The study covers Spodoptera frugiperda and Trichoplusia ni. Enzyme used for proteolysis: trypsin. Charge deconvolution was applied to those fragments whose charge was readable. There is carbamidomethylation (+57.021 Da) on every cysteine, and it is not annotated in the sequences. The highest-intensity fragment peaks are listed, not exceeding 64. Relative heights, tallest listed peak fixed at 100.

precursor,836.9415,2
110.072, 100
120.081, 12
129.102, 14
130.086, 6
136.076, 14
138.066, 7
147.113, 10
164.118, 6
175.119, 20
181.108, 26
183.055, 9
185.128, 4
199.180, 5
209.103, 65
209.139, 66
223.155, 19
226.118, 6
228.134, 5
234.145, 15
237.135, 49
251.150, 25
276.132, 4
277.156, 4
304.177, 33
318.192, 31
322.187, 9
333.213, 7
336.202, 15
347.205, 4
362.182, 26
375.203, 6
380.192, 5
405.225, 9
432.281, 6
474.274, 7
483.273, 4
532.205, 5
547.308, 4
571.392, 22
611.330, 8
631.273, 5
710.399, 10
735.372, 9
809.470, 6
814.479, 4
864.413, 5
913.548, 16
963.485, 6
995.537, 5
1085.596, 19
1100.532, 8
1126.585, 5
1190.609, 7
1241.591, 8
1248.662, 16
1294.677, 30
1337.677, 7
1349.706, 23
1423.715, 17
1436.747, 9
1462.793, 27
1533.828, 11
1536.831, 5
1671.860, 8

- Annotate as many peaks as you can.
  110.07  immonium H
120.08  immonium F
129.10  y1-H2O
130.09  y1-NH3
147.11  y1
209.14  a2
228.13  int. GAV
234.15  y2
237.14  b2
276.13  int. FGA
318.19  b3-H2O
333.21  y3
336.20  b3
375.20  int. VFGA
432.28  y4
483.27  b4
547.31  y5
611.33  b6
710.40  b7
735.37  y7
809.47  b8
864.41  y8
963.49  y9
995.54  b10
1190.61  y12
1241.59  b12
1337.68  y13
1436.75  y14

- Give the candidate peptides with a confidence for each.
  HVVFGAVVEGMDVVSK
Est. probability: 99%

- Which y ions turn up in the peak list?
  y1, y2, y3, y4, y5, y7, y8, y9, y12, y13 and y14.

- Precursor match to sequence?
  We calculate m/z 836.9400, so the error is +1.8 ppm.